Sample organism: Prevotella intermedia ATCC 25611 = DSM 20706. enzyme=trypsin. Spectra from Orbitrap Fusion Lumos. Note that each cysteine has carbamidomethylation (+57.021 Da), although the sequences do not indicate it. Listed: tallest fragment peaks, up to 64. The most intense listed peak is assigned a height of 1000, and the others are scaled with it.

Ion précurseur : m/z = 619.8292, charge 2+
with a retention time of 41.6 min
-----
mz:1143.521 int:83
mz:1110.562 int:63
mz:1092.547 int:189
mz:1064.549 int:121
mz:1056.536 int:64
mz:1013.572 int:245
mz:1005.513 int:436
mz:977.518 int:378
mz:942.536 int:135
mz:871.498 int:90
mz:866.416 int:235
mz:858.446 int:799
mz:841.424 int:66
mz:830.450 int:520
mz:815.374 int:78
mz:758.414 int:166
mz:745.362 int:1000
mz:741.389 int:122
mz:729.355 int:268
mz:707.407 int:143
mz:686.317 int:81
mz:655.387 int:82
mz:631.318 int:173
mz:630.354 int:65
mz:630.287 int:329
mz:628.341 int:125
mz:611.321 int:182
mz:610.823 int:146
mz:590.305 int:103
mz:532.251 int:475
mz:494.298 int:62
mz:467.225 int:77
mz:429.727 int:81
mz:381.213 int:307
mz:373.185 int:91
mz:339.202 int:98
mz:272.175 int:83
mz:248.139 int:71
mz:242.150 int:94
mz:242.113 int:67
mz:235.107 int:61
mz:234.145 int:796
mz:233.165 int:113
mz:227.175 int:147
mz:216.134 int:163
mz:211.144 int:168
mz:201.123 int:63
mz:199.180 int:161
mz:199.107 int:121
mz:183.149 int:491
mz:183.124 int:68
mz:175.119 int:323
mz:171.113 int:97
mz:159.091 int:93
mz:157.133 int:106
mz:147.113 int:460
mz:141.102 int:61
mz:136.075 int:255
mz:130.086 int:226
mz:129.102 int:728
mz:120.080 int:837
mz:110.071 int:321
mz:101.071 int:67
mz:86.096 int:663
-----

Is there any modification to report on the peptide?
Yes, as follows: an acetaldehyde adduct on the N-terminus.

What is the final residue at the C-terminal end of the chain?
It is lysine (K).

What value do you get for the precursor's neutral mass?
1237.644 Da, i.e. (m/z − 1.00728) × 2.

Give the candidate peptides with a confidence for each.
  [Delta:H(2)C(2)]-RSFDVNLFSK, strong

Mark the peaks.
86.10 imm(L/I)
120.08 imm(F)
129.10 y1-H2O
130.09 y1-NH3
147.11 y1
183.12 b1
216.13 y2-H2O
234.15 y2
235.11 int SF
373.19 b6(2+)
381.21 y3
429.73 b7(2+)
494.30 y4
532.25 b4
610.82 prec-H2O(2+)
611.32 prec-NH3(2+)
631.32 b5
707.41 y6
745.36 b6
830.45 a7
841.42 b7-NH3
858.45 b7
977.52 a8
1005.51 b8
1056.54 y9
1064.55 a9
1092.55 b9